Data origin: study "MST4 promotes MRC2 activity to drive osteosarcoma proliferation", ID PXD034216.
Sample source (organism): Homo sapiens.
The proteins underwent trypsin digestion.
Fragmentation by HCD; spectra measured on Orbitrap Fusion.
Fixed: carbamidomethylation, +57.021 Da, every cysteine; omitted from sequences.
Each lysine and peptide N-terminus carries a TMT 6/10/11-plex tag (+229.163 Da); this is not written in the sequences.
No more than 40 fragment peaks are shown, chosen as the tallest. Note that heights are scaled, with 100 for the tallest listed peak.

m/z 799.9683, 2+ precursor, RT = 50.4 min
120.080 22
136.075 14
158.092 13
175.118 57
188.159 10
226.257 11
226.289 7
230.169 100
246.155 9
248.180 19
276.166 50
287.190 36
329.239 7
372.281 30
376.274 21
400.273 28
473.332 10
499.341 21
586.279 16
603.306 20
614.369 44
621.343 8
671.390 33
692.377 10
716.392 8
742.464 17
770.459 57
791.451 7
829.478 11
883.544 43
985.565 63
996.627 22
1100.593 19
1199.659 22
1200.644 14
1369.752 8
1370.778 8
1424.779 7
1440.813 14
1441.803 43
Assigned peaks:
175.12: y1 +R
276.17: y2 +T
603.31: y5 +PTE
716.39: y6 +L
829.48: y7 +I
985.57: y9 +GV
1100.59: y10 +N(deam)
1199.66: y11 +V
287.19: b1 +G
400.27: b2 +I
499.34: b3 +V
614.37: b4 +N(deam)
671.39: b5 +G
770.46: b6 +V
883.54: b7 +I
996.63: b8 +L
158.09: y1-NH3
586.28: y5-NH3
372.28: a2
742.46: a6
791.45: precursor-NH3++
230.17: intact tag
Candidate: GIVN(deam)GVILPTETR
Confidence: 99%
Lower-ranked matches: none found
Modifications: deamidation on N4
Formula: C68[13C]4H124N17[15N]O22
Calculated monoisotopic mass: 1597.9242 Da
Bonds covered: 10 of 12
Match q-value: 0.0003
Taxon: Homo sapiens
Neutral mass: 1597.922 Da